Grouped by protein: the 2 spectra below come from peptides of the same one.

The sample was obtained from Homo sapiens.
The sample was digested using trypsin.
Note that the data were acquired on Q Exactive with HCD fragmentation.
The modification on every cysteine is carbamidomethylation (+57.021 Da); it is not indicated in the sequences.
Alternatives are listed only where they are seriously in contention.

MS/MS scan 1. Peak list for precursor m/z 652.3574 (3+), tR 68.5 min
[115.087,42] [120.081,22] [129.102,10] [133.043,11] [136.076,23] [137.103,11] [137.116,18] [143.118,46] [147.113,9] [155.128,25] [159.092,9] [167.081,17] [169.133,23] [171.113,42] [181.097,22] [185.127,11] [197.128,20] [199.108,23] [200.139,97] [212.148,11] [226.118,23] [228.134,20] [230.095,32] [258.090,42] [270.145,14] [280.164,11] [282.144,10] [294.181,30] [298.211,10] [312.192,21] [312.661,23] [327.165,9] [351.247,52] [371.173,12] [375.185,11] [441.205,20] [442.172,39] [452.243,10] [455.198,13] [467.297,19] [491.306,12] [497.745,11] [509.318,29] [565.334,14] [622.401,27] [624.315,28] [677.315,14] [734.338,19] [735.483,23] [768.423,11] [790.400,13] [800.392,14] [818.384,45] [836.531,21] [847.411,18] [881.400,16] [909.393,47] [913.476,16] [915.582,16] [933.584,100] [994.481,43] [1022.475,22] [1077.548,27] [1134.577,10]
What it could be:
#1 DR(+10.01)CPLPCIPTLIGTPVK(+8.01), 99%
Fragment matches:
933.58: y9
351.25: y3
909.39: b7
994.48: a8
442.17: b3
294.18: int. IPT-H2O
509.32: y5
622.40: y6
155.13: y1
735.48: y7
1022.48: b8
312.19: int. IPT
836.53: y8
467.30: y9 2+
137.12: y1-H2O
881.40: a7
915.58: y9-H2O
455.20: b7 2+
491.31: y5-H2O
371.17: int. CPL
133.04: immonium C(cam)
375.19: b6 2+
282.14: b2

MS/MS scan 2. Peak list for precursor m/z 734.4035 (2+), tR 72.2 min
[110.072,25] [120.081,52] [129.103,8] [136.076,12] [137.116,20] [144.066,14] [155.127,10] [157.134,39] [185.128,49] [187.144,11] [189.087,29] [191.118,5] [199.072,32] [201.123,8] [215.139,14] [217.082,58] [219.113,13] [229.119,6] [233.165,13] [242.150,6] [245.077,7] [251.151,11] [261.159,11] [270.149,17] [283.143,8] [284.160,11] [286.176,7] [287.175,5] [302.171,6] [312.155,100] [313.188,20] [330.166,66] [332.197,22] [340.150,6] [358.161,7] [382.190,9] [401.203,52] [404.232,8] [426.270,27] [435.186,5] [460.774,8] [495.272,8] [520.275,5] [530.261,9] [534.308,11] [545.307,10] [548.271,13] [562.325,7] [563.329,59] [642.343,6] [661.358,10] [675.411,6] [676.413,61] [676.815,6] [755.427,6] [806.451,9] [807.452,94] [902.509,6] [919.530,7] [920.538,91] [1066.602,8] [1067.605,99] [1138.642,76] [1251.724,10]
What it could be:
#1 DTLAFLMIHLQR(+10.01), 99%
Fragment matches:
312.16: b3-H2O
1067.61: y8
807.45: y6
920.54: y7
1138.64: y9
330.17: b3
676.41: y5
563.33: y4
217.08: b2
401.20: b4
120.08: immonium F
185.13: y1
199.07: b2-H2O
189.09: a2
426.27: y3
110.07: immonium H
332.20: int. LAF
313.19: y2
215.14: int. TL
233.17: int. FL-CO
548.27: b5
219.11: int. AF
187.14: int. TL-CO
261.16: int. FL
251.15: int. IH
534.31: y8 2+
1251.72: y10
661.36: b6
530.26: b5-H2O
382.19: int. MIH
495.27: int. LMIH
460.77: y7 2+
404.23: y6 2+
286.18: int. TLA
302.17: a3
642.34: b11 2+
242.15: int. LQ
191.12: int. AF-CO
520.28: a5

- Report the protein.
  Rac GTPase-activating protein 1 (RACGAP1, Q9H0H5).

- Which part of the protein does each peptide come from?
  DRCPLPCIPTLIGTPVK (329-345), DTLAFLMIHLQR (471-482).

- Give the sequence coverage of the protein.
  5% of the protein: 29 of 632 residues.